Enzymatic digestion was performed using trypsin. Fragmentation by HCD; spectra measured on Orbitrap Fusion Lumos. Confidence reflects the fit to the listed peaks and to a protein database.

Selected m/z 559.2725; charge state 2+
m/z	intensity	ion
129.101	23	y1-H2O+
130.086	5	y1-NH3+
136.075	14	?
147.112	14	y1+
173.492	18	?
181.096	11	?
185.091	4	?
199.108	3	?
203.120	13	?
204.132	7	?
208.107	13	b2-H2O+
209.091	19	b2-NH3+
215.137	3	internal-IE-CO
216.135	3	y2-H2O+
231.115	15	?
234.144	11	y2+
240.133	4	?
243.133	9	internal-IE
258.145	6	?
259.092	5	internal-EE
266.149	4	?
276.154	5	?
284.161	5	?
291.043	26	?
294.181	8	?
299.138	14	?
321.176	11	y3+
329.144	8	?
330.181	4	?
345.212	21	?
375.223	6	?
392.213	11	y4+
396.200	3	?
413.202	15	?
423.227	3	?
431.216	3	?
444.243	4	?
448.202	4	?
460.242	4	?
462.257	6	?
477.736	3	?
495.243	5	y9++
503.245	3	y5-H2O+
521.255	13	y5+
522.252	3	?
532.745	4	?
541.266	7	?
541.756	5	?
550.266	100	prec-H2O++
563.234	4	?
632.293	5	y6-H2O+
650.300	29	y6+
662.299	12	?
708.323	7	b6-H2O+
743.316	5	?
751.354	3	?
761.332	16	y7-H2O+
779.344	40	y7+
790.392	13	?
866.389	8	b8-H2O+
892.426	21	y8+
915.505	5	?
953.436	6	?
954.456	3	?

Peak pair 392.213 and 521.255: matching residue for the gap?
That is a gap of 129.042, so it matches glutamate (E) (residue mass 129.043).

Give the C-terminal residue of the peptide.
Lysine, i.e. K.

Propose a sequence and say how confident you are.
1. QPIEEEASSK | 0.99

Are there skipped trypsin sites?
No.